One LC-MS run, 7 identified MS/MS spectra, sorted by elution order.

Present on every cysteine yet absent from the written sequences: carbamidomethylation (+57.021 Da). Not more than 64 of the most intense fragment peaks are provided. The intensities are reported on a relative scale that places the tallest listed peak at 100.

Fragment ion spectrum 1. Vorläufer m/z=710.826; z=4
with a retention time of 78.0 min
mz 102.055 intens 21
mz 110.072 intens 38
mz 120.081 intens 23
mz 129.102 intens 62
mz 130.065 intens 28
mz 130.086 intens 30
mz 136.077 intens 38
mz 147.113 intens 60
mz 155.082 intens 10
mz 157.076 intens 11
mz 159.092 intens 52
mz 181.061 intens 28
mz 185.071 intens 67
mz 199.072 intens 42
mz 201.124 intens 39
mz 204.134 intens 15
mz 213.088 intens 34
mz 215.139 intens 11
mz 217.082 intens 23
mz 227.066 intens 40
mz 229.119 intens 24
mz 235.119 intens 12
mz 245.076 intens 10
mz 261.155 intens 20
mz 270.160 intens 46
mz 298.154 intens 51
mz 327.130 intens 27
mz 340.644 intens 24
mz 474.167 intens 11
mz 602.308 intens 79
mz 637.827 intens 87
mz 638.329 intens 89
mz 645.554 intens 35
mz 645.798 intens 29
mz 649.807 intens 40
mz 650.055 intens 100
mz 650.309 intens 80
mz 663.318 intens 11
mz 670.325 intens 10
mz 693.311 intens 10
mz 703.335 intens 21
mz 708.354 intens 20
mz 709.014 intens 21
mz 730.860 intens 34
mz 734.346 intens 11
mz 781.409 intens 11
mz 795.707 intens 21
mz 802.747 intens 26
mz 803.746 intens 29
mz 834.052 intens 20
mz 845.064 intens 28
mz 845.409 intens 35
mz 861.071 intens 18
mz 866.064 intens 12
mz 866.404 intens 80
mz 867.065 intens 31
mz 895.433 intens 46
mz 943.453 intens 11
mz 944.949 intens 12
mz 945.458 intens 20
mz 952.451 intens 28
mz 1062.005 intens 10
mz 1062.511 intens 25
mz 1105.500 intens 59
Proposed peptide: EDPDNM(+15.99)PHVGGNTWAGGTGGRDTAGLGGK (90%)
Monoisotopic mass: 2839.2580 Da | Protein match: von Willebrand factor A domain-containing protein 8 (VWA8, A3KMH1) | Taxon: Homo sapiens
Ions assigned:
mz 102.055 intens 21 (a1)
mz 110.072 intens 38 (immonium H)
mz 120.081 intens 23 (?)
mz 129.102 intens 62 (y1-H2O)
mz 130.065 intens 28 (?)
mz 130.086 intens 30 (y1-NH3)
mz 136.077 intens 38 (?)
mz 147.113 intens 60 (y1)
mz 155.082 intens 10 (?)
mz 157.076 intens 11 (?)
mz 159.092 intens 52 (immonium W)
mz 181.061 intens 28 (?)
mz 185.071 intens 67 (?)
mz 199.072 intens 42 (?)
mz 201.124 intens 39 (?)
mz 204.134 intens 15 (y2)
mz 213.088 intens 34 (?)
mz 215.139 intens 11 (?)
mz 217.082 intens 23 (a2)
mz 227.066 intens 40 (b2-H2O)
mz 229.119 intens 24 (?)
mz 235.119 intens 12 (?)
mz 245.076 intens 10 (b2)
mz 261.155 intens 20 (y3)
mz 270.160 intens 46 (?)
mz 298.154 intens 51 (?)
mz 327.130 intens 27 (internal PDN)
mz 340.644 intens 24 (?)
mz 474.167 intens 11 (internal PDNM(+15.99))
mz 602.308 intens 79 (y14^2)
mz 637.827 intens 87 (y15^2)
mz 638.329 intens 89 (y15^2+i)
mz 645.554 intens 35 (?)
mz 645.798 intens 29 (?)
mz 649.807 intens 40 (y27^4)
mz 650.055 intens 100 (y27^4+i)
mz 650.309 intens 80 (y27^4+2i)
mz 663.318 intens 11 (?)
mz 670.325 intens 10 (?)
mz 693.311 intens 10 (?)
mz 703.335 intens 21 (?)
mz 708.354 intens 20 (y23^3)
mz 709.014 intens 21 (?)
mz 730.860 intens 34 (y16^2)
mz 734.346 intens 11 (?)
mz 781.409 intens 11 (?)
mz 795.707 intens 21 (?)
mz 802.747 intens 26 (?)
mz 803.746 intens 29 (?)
mz 834.052 intens 20 (?)
mz 845.064 intens 28 (?)
mz 845.409 intens 35 (?)
mz 861.071 intens 18 (?)
mz 866.064 intens 12 (y27^3)
mz 866.404 intens 80 (?)
mz 867.065 intens 31 (?)
mz 895.433 intens 46 (y20^2)
mz 943.453 intens 11 (?)
mz 944.949 intens 12 (y21^2)
mz 945.458 intens 20 (y21^2+i)
mz 952.451 intens 28 (?)
mz 1062.005 intens 10 (y23^2)
mz 1062.511 intens 25 (?)
mz 1105.500 intens 59 (?)

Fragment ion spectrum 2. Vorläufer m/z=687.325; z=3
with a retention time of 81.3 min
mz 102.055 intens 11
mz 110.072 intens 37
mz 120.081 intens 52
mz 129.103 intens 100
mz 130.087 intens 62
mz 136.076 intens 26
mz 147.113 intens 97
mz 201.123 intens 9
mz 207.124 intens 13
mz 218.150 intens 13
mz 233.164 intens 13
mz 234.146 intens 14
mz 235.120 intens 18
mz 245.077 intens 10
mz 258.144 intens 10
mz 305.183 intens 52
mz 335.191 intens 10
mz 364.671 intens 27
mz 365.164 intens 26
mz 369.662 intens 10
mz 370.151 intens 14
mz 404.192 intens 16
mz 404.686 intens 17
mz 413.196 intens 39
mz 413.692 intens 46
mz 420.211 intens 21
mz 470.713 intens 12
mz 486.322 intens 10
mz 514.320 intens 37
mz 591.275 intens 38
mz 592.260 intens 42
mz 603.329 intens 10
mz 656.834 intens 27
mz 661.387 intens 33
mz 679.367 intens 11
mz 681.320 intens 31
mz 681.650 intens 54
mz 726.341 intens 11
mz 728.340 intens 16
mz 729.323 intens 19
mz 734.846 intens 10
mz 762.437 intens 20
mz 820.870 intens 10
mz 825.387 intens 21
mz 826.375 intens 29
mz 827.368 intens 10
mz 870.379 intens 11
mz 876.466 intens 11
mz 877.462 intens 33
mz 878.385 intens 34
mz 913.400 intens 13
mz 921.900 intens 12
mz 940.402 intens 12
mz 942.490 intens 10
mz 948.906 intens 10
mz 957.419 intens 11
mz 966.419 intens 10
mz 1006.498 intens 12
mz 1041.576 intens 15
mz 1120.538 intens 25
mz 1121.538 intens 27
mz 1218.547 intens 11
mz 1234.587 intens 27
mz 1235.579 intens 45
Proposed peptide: RIMLFTN(+0.98)EDNPHGNDSAK (85%); or RIMLFTNEDN(+0.98)PHGNDSAK (15%)
These differ only in where the modification sits.
Monoisotopic mass: 2058.9429 Da | Protein match: X-ray repair cross-complementing protein 6 (XRCC6, P12956) | Taxon: Homo sapiens
Ions assigned (best match):
mz 102.055 intens 11 (immonium E)
mz 110.072 intens 37 (immonium H)
mz 120.081 intens 52 (immonium F)
mz 129.103 intens 100 (y1-H2O)
mz 130.087 intens 62 (y1-NH3)
mz 136.076 intens 26 (?)
mz 147.113 intens 97 (y1)
mz 201.123 intens 9 (b3^2)
mz 207.124 intens 13 (internal PH-CO)
mz 218.150 intens 13 (y2)
mz 233.164 intens 13 (?)
mz 234.146 intens 14 (?)
mz 235.120 intens 18 (internal PH)
mz 245.077 intens 10 (internal N(+0.98)E)
mz 258.144 intens 10 (?)
mz 305.183 intens 52 (y3)
mz 335.191 intens 10 (?)
mz 364.671 intens 27 (y7^2)
mz 365.164 intens 26 (?)
mz 369.662 intens 10 (?)
mz 370.151 intens 14 (?)
mz 404.192 intens 16 (y8-H2O^2)
mz 404.686 intens 17 (y8-NH3^2)
mz 413.196 intens 39 (y8^2)
mz 413.692 intens 46 (?)
mz 420.211 intens 21 (y4)
mz 470.713 intens 12 (?)
mz 486.322 intens 10 (a4)
mz 514.320 intens 37 (b4)
mz 591.275 intens 38 (y6)
mz 592.260 intens 42 (y11^2)
mz 603.329 intens 10 (?)
mz 656.834 intens 27 (?)
mz 661.387 intens 33 (b5)
mz 679.367 intens 11 (?)
mz 681.320 intens 31 (precursor-H2O^3)
mz 681.650 intens 54 (precursor-NH3^3)
mz 726.341 intens 11 (b12-H2O^2)
mz 728.340 intens 16 (y7)
mz 729.323 intens 19 (?)
mz 734.846 intens 10 (?)
mz 762.437 intens 20 (b6)
mz 820.870 intens 10 (b14^2)
mz 825.387 intens 21 (y8)
mz 826.375 intens 29 (?)
mz 827.368 intens 10 (?)
mz 870.379 intens 11 (?)
mz 876.466 intens 11 (?)
mz 877.462 intens 33 (b7)
mz 878.385 intens 34 (b15^2)
mz 913.400 intens 13 (b16-NH3^2)
mz 921.900 intens 12 (b16^2)
mz 940.402 intens 12 (?)
mz 942.490 intens 10 (?)
mz 948.906 intens 10 (b17-NH3^2)
mz 957.419 intens 11 (b17^2)
mz 966.419 intens 10 (?)
mz 1006.498 intens 12 (b8)
mz 1041.576 intens 15 (?)
mz 1120.538 intens 25 (?)
mz 1121.538 intens 27 (b9)
mz 1218.547 intens 11 (b10-NH3)
mz 1234.587 intens 27 (?)
mz 1235.579 intens 45 (b10)

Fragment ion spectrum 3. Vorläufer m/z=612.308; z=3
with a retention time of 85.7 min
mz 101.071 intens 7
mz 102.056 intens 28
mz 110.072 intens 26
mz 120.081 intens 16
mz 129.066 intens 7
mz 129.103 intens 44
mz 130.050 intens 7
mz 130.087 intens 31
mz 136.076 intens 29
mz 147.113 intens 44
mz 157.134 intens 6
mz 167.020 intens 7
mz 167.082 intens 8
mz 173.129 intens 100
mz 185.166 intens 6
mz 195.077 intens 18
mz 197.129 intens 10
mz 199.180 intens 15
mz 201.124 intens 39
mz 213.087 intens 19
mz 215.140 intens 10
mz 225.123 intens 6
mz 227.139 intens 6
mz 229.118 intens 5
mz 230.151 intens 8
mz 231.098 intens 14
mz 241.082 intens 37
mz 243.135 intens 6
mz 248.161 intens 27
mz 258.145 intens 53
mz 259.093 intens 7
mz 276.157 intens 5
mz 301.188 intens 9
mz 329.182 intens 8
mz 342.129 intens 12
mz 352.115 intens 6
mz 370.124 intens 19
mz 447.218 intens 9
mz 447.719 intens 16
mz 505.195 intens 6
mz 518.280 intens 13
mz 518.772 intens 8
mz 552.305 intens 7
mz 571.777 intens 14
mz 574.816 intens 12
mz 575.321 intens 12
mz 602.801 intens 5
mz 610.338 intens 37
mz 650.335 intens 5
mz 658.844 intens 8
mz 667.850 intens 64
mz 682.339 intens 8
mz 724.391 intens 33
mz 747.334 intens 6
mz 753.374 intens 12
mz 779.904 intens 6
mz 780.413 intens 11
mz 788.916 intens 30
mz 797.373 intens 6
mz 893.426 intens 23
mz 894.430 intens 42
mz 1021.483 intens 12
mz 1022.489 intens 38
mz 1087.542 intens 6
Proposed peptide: EEELN(+0.98)AIRTENSSLTK (90%); or EEELNAIRTEN(+0.98)SSLTK (5%)
These differ only in where the modification sits.
Monoisotopic mass: 1833.8956 Da | Protein match: Kinectin (KTN1, Q86UP2) | Taxon: Homo sapiens
Ions assigned (best match):
mz 101.071 intens 7 (?)
mz 102.056 intens 28 (a1)
mz 110.072 intens 26 (?)
mz 120.081 intens 16 (?)
mz 129.066 intens 7 (?)
mz 129.103 intens 44 (y1-H2O)
mz 130.050 intens 7 (?)
mz 130.087 intens 31 (y1-NH3)
mz 136.076 intens 29 (?)
mz 147.113 intens 44 (y1)
mz 157.134 intens 6 (?)
mz 167.020 intens 7 (?)
mz 167.082 intens 8 (?)
mz 173.129 intens 100 (?)
mz 185.166 intens 6 (?)
mz 195.077 intens 18 (?)
mz 197.129 intens 10 (?)
mz 199.180 intens 15 (?)
mz 201.124 intens 39 (?)
mz 213.087 intens 19 (?)
mz 215.140 intens 10 (?)
mz 225.123 intens 6 (?)
mz 227.139 intens 6 (?)
mz 229.118 intens 5 (?)
mz 230.151 intens 8 (y2-H2O)
mz 231.098 intens 14 (a2)
mz 241.082 intens 37 (b2-H2O)
mz 243.135 intens 6 (?)
mz 248.161 intens 27 (y2)
mz 258.145 intens 53 (?)
mz 259.093 intens 7 (b2)
mz 276.157 intens 5 (?)
mz 301.188 intens 9 (?)
mz 329.182 intens 8 (?)
mz 342.129 intens 12 (?)
mz 352.115 intens 6 (?)
mz 370.124 intens 19 (b3-H2O)
mz 447.218 intens 9 (?)
mz 447.719 intens 16 (?)
mz 505.195 intens 6 (?)
mz 518.280 intens 13 (y9^2)
mz 518.772 intens 8 (?)
mz 552.305 intens 7 (?)
mz 571.777 intens 14 (?)
mz 574.816 intens 12 (y10^2)
mz 575.321 intens 12 (y10^2+i)
mz 602.801 intens 5 (?)
mz 610.338 intens 37 (y11^2)
mz 650.335 intens 5 (?)
mz 658.844 intens 8 (y12-H2O^2)
mz 667.850 intens 64 (y12^2)
mz 682.339 intens 8 (?)
mz 724.391 intens 33 (y13^2)
mz 747.334 intens 6 (?)
mz 753.374 intens 12 (?)
mz 779.904 intens 6 (y14-H2O^2)
mz 780.413 intens 11 (?)
mz 788.916 intens 30 (y14^2)
mz 797.373 intens 6 (?)
mz 893.426 intens 23 (?)
mz 894.430 intens 42 (?)
mz 1021.483 intens 12 (?)
mz 1022.489 intens 38 (?)
mz 1087.542 intens 6 (?)

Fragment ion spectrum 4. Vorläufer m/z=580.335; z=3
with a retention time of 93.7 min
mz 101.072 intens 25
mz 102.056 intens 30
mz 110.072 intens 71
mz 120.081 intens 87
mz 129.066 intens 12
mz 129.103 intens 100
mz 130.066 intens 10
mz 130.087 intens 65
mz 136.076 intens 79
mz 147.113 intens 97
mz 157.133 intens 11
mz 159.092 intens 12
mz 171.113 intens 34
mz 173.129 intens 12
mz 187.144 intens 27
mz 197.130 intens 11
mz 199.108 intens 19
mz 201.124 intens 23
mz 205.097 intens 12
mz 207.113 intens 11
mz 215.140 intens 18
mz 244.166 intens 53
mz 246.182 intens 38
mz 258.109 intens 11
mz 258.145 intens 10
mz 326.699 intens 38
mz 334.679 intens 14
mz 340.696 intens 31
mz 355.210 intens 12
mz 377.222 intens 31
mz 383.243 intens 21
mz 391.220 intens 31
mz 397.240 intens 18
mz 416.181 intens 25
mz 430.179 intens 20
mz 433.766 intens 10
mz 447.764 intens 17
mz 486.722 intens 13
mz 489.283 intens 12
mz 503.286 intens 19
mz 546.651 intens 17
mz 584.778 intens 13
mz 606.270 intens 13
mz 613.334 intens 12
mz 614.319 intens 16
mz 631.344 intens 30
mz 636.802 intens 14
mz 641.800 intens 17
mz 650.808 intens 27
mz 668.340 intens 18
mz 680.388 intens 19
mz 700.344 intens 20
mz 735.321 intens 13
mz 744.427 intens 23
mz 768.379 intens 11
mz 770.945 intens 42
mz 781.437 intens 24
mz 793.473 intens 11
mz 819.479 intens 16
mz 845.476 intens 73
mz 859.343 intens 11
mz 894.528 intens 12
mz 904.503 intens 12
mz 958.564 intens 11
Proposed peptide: TPGQRQLITLQEQVK (99%)
Monoisotopic mass: 1737.9737 Da | Protein match: Phosphoinositide 3-kinase adapter protein 1 (PIK3AP1, Q6ZUJ8) | Taxon: Homo sapiens
Ions assigned:
mz 101.072 intens 25 (immonium Q)
mz 102.056 intens 30 (immonium E)
mz 110.072 intens 71 (?)
mz 120.081 intens 87 (?)
mz 129.066 intens 12 (?)
mz 129.103 intens 100 (y1-H2O)
mz 130.066 intens 10 (?)
mz 130.087 intens 65 (y1-NH3)
mz 136.076 intens 79 (?)
mz 147.113 intens 97 (y1)
mz 157.133 intens 11 (?)
mz 159.092 intens 12 (?)
mz 171.113 intens 34 (a2)
mz 173.129 intens 12 (?)
mz 187.144 intens 27 (?)
mz 197.130 intens 11 (?)
mz 199.108 intens 19 (b2)
mz 201.124 intens 23 (?)
mz 205.097 intens 12 (?)
mz 207.113 intens 11 (?)
mz 215.140 intens 18 (?)
mz 244.166 intens 53 (?)
mz 246.182 intens 38 (y2)
mz 258.109 intens 11 (?)
mz 258.145 intens 10 (?)
mz 326.699 intens 38 (?)
mz 334.679 intens 14 (b6^2)
mz 340.696 intens 31 (?)
mz 355.210 intens 12 (?)
mz 377.222 intens 31 (?)
mz 383.243 intens 21 (?)
mz 391.220 intens 31 (b7^2)
mz 397.240 intens 18 (?)
mz 416.181 intens 25 (?)
mz 430.179 intens 20 (?)
mz 433.766 intens 10 (?)
mz 447.764 intens 17 (b8^2)
mz 486.722 intens 13 (?)
mz 489.283 intens 12 (b9-H2O^2)
mz 503.286 intens 19 (y4)
mz 546.651 intens 17 (y14^3)
mz 584.778 intens 13 (?)
mz 606.270 intens 13 (?)
mz 613.334 intens 12 (y5-H2O)
mz 614.319 intens 16 (y5-NH3)
mz 631.344 intens 30 (y5)
mz 636.802 intens 14 (?)
mz 641.800 intens 17 (?)
mz 650.808 intens 27 (?)
mz 668.340 intens 18 (?)
mz 680.388 intens 19 (internal PGQRQL)
mz 700.344 intens 20 (?)
mz 735.321 intens 13 (?)
mz 744.427 intens 23 (y6)
mz 768.379 intens 11 (?)
mz 770.945 intens 42 (y13^2)
mz 781.437 intens 24 (b7)
mz 793.473 intens 11 (?)
mz 819.479 intens 16 (y14^2)
mz 845.476 intens 73 (y7)
mz 859.343 intens 11 (?)
mz 894.528 intens 12 (b8)
mz 904.503 intens 12 (?)
mz 958.564 intens 11 (y8)

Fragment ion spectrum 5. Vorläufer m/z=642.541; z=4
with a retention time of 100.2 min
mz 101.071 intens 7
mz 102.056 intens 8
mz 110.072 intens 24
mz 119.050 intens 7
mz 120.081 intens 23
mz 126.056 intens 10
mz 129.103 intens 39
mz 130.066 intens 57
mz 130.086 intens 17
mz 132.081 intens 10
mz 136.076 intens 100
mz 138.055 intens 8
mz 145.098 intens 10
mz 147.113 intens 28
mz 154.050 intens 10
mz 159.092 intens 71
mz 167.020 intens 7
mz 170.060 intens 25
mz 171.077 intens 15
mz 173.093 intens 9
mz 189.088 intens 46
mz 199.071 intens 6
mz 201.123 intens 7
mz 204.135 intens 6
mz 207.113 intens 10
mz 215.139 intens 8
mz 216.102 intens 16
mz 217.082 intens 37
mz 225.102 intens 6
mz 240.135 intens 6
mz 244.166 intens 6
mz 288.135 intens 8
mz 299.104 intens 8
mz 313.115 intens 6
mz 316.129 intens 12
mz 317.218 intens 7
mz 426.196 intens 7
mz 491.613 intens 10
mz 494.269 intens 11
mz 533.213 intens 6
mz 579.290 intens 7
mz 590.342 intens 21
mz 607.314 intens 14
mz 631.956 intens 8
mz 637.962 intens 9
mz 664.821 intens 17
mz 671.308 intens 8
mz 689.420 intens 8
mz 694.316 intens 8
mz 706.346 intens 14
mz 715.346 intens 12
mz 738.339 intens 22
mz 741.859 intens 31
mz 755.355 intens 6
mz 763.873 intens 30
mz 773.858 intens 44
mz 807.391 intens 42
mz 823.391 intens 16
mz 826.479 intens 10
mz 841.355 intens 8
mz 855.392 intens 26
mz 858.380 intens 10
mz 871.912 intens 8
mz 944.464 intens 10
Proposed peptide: SEGGLGGNWYAM(+15.99)DNSGEHVTWRK (90%)
Monoisotopic mass: 2566.1295 Da | Protein match: Cation-independent mannose-6-phosphate receptor (IGF2R, P11717) | Taxon: Homo sapiens
Ions assigned:
mz 101.071 intens 7 (?)
mz 102.056 intens 8 (immonium E)
mz 110.072 intens 24 (immonium H)
mz 119.050 intens 7 (?)
mz 120.081 intens 23 (?)
mz 126.056 intens 10 (?)
mz 129.103 intens 39 (y1-H2O)
mz 130.066 intens 57 (?)
mz 130.086 intens 17 (y1-NH3)
mz 132.081 intens 10 (?)
mz 136.076 intens 100 (immonium Y)
mz 138.055 intens 8 (?)
mz 145.098 intens 10 (?)
mz 147.113 intens 28 (y1)
mz 154.050 intens 10 (?)
mz 159.092 intens 71 (immonium W)
mz 167.020 intens 7 (?)
mz 170.060 intens 25 (?)
mz 171.077 intens 15 (?)
mz 173.093 intens 9 (?)
mz 189.088 intens 46 (a2)
mz 199.071 intens 6 (b2-H2O)
mz 201.123 intens 7 (internal VT)
mz 204.135 intens 6 (?)
mz 207.113 intens 10 (?)
mz 215.139 intens 8 (?)
mz 216.102 intens 16 (?)
mz 217.082 intens 37 (b2)
mz 225.102 intens 6 (?)
mz 240.135 intens 6 (?)
mz 244.166 intens 6 (?)
mz 288.135 intens 8 (internal TW)
mz 299.104 intens 8 (?)
mz 313.115 intens 6 (b4-H2O)
mz 316.129 intens 12 (?)
mz 317.218 intens 7 (?)
mz 426.196 intens 7 (b5-H2O)
mz 491.613 intens 10 (?)
mz 494.269 intens 11 (?)
mz 533.213 intens 6 (?)
mz 579.290 intens 7 (?)
mz 590.342 intens 21 (y4)
mz 607.314 intens 14 (y10^2)
mz 631.956 intens 8 (?)
mz 637.962 intens 9 (?)
mz 664.821 intens 17 (y11^2)
mz 671.308 intens 8 (?)
mz 689.420 intens 8 (?)
mz 694.316 intens 8 (?)
mz 706.346 intens 14 (y12-CH4SO^2)
mz 715.346 intens 12 (?)
mz 738.339 intens 22 (y12^2)
mz 741.859 intens 31 (y13-CH4SO^2)
mz 755.355 intens 6 (?)
mz 763.873 intens 30 (?)
mz 773.858 intens 44 (y13^2)
mz 807.391 intens 42 (?)
mz 823.391 intens 16 (y14-CH4SO^2)
mz 826.479 intens 10 (y6)
mz 841.355 intens 8 (b9-NH3)
mz 855.392 intens 26 (y14^2)
mz 858.380 intens 10 (b9)
mz 871.912 intens 8 (?)
mz 944.464 intens 10 (?)

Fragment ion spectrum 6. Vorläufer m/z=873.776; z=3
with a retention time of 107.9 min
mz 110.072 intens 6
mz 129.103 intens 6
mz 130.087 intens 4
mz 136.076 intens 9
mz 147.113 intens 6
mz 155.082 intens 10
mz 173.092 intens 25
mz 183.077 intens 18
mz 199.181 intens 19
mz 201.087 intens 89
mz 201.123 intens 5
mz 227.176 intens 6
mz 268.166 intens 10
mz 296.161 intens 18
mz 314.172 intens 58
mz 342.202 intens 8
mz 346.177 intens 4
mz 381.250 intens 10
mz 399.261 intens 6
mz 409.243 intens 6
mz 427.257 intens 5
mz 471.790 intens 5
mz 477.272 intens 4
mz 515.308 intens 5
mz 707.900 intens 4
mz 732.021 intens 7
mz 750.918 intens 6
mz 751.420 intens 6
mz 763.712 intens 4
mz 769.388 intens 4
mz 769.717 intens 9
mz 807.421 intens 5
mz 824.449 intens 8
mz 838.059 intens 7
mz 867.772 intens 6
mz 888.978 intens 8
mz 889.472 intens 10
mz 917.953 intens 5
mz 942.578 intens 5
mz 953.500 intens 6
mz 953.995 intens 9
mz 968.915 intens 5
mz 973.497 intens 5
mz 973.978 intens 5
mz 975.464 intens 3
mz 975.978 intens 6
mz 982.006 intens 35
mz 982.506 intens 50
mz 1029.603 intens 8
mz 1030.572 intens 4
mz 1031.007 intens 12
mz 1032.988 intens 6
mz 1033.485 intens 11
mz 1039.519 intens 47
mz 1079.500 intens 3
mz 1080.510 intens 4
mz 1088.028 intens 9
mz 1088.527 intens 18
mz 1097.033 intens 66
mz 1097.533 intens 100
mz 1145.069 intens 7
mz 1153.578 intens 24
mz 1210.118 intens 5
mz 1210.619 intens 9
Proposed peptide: EALIDN(+0.98)GEEFSGRGNSPISQRITK (99%)
Monoisotopic mass: 2618.2936 Da | Protein match: Cytochrome P450 2C8 (CYP2C8, P10632) | Taxon: Homo sapiens
Ions assigned:
mz 110.072 intens 6 (?)
mz 129.103 intens 6 (y1-H2O)
mz 130.087 intens 4 (y1-NH3)
mz 136.076 intens 9 (?)
mz 147.113 intens 6 (y1)
mz 155.082 intens 10 (?)
mz 173.092 intens 25 (a2)
mz 183.077 intens 18 (b2-H2O)
mz 199.181 intens 19 (internal LI-CO)
mz 201.087 intens 89 (b2)
mz 201.123 intens 5 (internal IS)
mz 227.176 intens 6 (internal LI)
mz 268.166 intens 10 (?)
mz 296.161 intens 18 (b3-H2O)
mz 314.172 intens 58 (b3)
mz 342.202 intens 8 (internal LID)
mz 346.177 intens 4 (?)
mz 381.250 intens 10 (?)
mz 399.261 intens 6 (a4)
mz 409.243 intens 6 (b4-H2O)
mz 427.257 intens 5 (b4)
mz 471.790 intens 5 (y8^2)
mz 477.272 intens 4 (?)
mz 515.308 intens 5 (y9^2)
mz 707.900 intens 4 (?)
mz 732.021 intens 7 (?)
mz 750.918 intens 6 (y14^2)
mz 751.420 intens 6 (y14^2+i)
mz 763.712 intens 4 (?)
mz 769.388 intens 4 (y21^3)
mz 769.717 intens 9 (y21^3+i)
mz 807.421 intens 5 (?)
mz 824.449 intens 8 (y15^2)
mz 838.059 intens 7 (?)
mz 867.772 intens 6 (precursor-H2O^3)
mz 888.978 intens 8 (y16^2)
mz 889.472 intens 10 (y16^2+i)
mz 917.953 intens 5 (?)
mz 942.578 intens 5 (y8)
mz 953.500 intens 6 (y17^2)
mz 953.995 intens 9 (y17^2+i)
mz 968.915 intens 5 (?)
mz 973.497 intens 5 (y18-NH3^2)
mz 973.978 intens 5 (?)
mz 975.464 intens 3 (?)
mz 975.978 intens 6 (?)
mz 982.006 intens 35 (y18^2)
mz 982.506 intens 50 (y18^2+i)
mz 1029.603 intens 8 (y9)
mz 1030.572 intens 4 (?)
mz 1031.007 intens 12 (y19-NH3^2)
mz 1032.988 intens 6 (?)
mz 1033.485 intens 11 (?)
mz 1039.519 intens 47 (y19^2)
mz 1079.500 intens 3 (?)
mz 1080.510 intens 4 (?)
mz 1088.028 intens 9 (y20-H2O^2)
mz 1088.527 intens 18 (y20-NH3^2)
mz 1097.033 intens 66 (y20^2)
mz 1097.533 intens 100 (y20^2+i)
mz 1145.069 intens 7 (y21-NH3^2)
mz 1153.578 intens 24 (y21^2)
mz 1210.118 intens 5 (y22^2)
mz 1210.619 intens 9 (y22^2+i)

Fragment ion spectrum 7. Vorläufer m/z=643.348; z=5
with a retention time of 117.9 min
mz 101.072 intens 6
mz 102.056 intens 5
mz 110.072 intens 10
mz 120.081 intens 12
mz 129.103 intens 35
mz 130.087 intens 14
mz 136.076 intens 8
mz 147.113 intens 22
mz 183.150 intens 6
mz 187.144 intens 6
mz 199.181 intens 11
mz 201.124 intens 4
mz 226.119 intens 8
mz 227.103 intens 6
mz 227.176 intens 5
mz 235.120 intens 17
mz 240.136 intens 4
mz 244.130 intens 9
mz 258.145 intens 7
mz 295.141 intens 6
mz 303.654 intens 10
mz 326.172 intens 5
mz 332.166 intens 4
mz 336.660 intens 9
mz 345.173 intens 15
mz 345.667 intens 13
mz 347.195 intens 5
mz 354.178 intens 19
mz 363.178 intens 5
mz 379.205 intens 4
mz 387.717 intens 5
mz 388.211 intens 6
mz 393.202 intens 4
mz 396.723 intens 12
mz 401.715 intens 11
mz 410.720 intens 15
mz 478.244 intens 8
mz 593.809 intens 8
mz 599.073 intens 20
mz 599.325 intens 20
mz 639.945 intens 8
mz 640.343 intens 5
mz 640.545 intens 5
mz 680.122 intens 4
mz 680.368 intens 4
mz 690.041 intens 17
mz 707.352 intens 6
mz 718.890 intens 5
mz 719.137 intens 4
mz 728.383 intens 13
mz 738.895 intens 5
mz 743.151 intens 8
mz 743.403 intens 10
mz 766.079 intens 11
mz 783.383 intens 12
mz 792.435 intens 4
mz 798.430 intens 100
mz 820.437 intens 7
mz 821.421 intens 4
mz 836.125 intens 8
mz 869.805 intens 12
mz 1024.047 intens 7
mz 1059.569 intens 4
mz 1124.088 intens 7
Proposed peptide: KDPHQTLPLDTPRDISLVPTRQEVEAEK (90%)
Monoisotopic mass: 3211.6837 Da | Protein match: Pleckstrin homology domain-containing family A member 6 (PLEKHA6, Q9Y2H5) | Taxon: Homo sapiens
Ions assigned:
mz 101.072 intens 6 (immonium Q)
mz 102.056 intens 5 (immonium E)
mz 110.072 intens 10 (immonium H)
mz 120.081 intens 12 (?)
mz 129.103 intens 35 (y1-H2O)
mz 130.087 intens 14 (y1-NH3)
mz 136.076 intens 8 (?)
mz 147.113 intens 22 (y1)
mz 183.150 intens 6 (?)
mz 187.144 intens 6 (?)
mz 199.181 intens 11 (?)
mz 201.124 intens 4 (internal IS)
mz 226.119 intens 8 (b2-H2O)
mz 227.103 intens 6 (b2-NH3)
mz 227.176 intens 5 (?)
mz 235.120 intens 17 (internal PH)
mz 240.136 intens 4 (?)
mz 244.130 intens 9 (b2)
mz 258.145 intens 7 (y2-H2O)
mz 295.141 intens 6 (b5-NH3^2)
mz 303.654 intens 10 (b5^2)
mz 326.172 intens 5 (internal PLD)
mz 332.166 intens 4 (?)
mz 336.660 intens 9 (?)
mz 345.173 intens 15 (b6-H2O^2)
mz 345.667 intens 13 (b6-NH3^2)
mz 347.195 intens 5 (y3)
mz 354.178 intens 19 (b6^2)
mz 363.178 intens 5 (internal PHQ)
mz 379.205 intens 4 (?)
mz 387.717 intens 5 (?)
mz 388.211 intens 6 (?)
mz 393.202 intens 4 (?)
mz 396.723 intens 12 (?)
mz 401.715 intens 11 (b7-H2O^2)
mz 410.720 intens 15 (b7^2)
mz 478.244 intens 8 (b4)
mz 593.809 intens 8 (y10^2)
mz 599.073 intens 20 (?)
mz 599.325 intens 20 (?)
mz 639.945 intens 8 (precursor-NH3^5)
mz 640.343 intens 5 (?)
mz 640.545 intens 5 (?)
mz 680.122 intens 4 (?)
mz 680.368 intens 4 (?)
mz 690.041 intens 17 (y18^3)
mz 707.352 intens 6 (b6)
mz 718.890 intens 5 (?)
mz 719.137 intens 4 (?)
mz 728.383 intens 13 (y19^3)
mz 738.895 intens 5 (?)
mz 743.151 intens 8 (?)
mz 743.403 intens 10 (y13^2)
mz 766.079 intens 11 (y20^3)
mz 783.383 intens 12 (?)
mz 792.435 intens 4 (a7)
mz 798.430 intens 100 (y21^3)
mz 820.437 intens 7 (b7)
mz 821.421 intens 4 (?)
mz 836.125 intens 8 (y22^3)
mz 869.805 intens 12 (y23^3)
mz 1024.047 intens 7 (?)
mz 1059.569 intens 4 (?)
mz 1124.088 intens 7 (?)

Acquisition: The biological source of the sample is Homo sapiens. Experimental condition: method: Q Exactive, LC-MS/MS. The sample was digested using trypsin. The fragments were produced by HCD.